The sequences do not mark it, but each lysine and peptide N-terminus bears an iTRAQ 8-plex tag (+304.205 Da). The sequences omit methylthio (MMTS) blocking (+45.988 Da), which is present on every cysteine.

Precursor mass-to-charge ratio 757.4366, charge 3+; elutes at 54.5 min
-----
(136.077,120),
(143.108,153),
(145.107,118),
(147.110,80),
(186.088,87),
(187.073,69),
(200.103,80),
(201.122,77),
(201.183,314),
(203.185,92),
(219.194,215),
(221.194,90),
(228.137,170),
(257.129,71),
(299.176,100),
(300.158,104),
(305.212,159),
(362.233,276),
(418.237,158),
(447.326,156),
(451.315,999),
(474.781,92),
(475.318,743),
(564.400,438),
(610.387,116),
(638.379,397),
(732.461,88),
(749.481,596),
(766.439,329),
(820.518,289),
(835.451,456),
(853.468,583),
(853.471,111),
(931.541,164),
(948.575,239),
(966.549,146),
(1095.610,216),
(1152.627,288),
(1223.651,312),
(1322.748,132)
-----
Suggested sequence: GIYQSLEGAVQAGQLK
Probability: 0.99
PTMs: only the fixed ones
Elemental formula: C87[13C]14H168N26[15N]2O30
Theoretical neutral mass: 2269.2892 Da
Cleavages seen: 14 of 15
Taxon: Homo sapiens
Peak labels: imm Y (136.08) | GQ internal (186.09) | QA internal (200.10) | SL internal (201.12) | intact tag (305.21) | b1 (362.23) | a2 (447.33) | y1 (451.32) | b2 (475.32) | y2 (564.40) | a3 (610.39) | b3 (638.38) | y4-NH3 (732.46) | y4 (749.48) | b4 (766.44) | y5 (820.52) | b5-H2O (835.45) | b5 (853.47) | y6-NH3 (931.54) | y6 (948.58) | b6 (966.55) | b7 (1095.61) | b8 (1152.63) | b9 (1223.65)

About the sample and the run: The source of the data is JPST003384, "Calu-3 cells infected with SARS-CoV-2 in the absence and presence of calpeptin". The sample was sourced from Homo sapiens. The study examines how the proteome of the human lung adenocarcinoma cell line Calu-3 changes on SARS-CoV-2 infection. Infection was done with and without calpeptin, a cysteine protease inhibitor that acts on the viral protease Mpro and on host cathepsin L and calpain. Each sample was fractionated, apparently by cation exchange, and the fractions were analysed by LC-MS/MS. Conditions of this sample: strain: Calu-3; material: cells. The sample was digested using trypsin. Instrument: TripleTOF 5600.